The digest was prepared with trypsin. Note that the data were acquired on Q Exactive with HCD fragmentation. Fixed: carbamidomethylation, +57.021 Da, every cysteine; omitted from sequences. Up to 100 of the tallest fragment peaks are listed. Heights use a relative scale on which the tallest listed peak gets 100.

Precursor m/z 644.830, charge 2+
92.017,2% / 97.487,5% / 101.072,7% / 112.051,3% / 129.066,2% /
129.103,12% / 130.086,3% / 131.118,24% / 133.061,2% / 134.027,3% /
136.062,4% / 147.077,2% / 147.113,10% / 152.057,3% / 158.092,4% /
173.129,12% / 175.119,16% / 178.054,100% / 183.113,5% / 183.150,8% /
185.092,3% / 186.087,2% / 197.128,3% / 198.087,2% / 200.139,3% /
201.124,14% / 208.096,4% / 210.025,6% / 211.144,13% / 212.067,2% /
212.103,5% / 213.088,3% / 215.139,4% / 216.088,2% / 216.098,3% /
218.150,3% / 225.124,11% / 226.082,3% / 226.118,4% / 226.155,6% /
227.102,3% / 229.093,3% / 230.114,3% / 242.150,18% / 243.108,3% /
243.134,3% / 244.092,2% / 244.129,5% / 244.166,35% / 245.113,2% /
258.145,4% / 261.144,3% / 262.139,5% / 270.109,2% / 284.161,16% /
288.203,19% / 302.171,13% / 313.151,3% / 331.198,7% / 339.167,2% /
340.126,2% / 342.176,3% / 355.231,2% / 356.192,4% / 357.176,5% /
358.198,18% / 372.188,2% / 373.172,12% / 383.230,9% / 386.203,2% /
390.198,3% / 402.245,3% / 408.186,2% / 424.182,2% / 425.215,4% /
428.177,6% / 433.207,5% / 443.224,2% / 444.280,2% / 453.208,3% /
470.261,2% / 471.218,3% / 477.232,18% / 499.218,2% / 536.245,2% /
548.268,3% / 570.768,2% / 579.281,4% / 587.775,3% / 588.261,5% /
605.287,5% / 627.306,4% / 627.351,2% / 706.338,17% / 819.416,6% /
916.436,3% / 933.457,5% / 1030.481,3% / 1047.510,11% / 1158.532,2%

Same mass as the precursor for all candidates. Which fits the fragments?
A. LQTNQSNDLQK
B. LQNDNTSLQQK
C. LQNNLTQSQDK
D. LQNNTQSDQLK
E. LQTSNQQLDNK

LQNNLTQSQDK, option C.

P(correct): 0.99
Annotation: 101.072 immonium Q; 129.103 y1-H2O+; 130.086 y1-NH3+; 147.113 y1+; 225.124 b2-NH3+; 242.150 b2+; 244.129 y2-H2O+; 245.113 y2-NH3+; 262.139 y2+; 339.167 b3-NH3+; 342.176 internal-NNL; 356.192 b3+; 372.188 y3-H2O+; 373.172 y3-NH3+; 390.198 y3+; 443.224 internal-NNLT; 453.208 b4-NH3+; 477.232 y4+; 579.281 y10-H2O++; 588.261 y5-NH3+; 605.287 y5+; 706.338 y6+; 819.416 y7+; 916.436 y8-NH3+; 933.457 y8+; 1030.481 y9-NH3+; 1047.510 y9+; 1158.532 y10-NH3+